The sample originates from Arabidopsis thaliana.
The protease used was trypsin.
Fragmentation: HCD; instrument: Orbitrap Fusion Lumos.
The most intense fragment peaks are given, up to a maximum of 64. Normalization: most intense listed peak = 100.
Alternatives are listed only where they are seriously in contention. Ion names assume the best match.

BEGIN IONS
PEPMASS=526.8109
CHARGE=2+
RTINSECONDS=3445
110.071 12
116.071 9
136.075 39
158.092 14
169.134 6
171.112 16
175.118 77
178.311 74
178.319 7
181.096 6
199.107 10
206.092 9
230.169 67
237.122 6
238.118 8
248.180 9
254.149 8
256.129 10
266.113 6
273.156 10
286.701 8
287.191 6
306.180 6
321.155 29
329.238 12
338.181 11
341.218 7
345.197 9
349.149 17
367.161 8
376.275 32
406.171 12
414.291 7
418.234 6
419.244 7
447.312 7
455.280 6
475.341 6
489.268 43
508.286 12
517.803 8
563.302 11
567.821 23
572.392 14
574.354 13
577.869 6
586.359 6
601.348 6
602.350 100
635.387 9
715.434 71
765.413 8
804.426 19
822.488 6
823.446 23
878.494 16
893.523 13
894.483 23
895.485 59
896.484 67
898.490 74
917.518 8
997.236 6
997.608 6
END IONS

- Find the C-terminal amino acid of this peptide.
  Residue: arginine (R).

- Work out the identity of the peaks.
  y1 at 175.118, y2 at 338.181, y5 at 635.387, b1 at 287.191, b2 at 418.234, b3 at 489.268, b4 at 602.350, b5 at 715.434, b6 at 878.494, y1-NH3 at 158.092, y2-NH3 at 321.155, a4 at 574.354, parent-H2O++ at 517.803, Y immonium at 136.075, intact tag at 230.169

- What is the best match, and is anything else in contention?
  [TMT6plex]-GMAILYR, probability 99%

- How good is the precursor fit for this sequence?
  The mass error is +2.0 ppm, as the calculated m/z is 526.8098.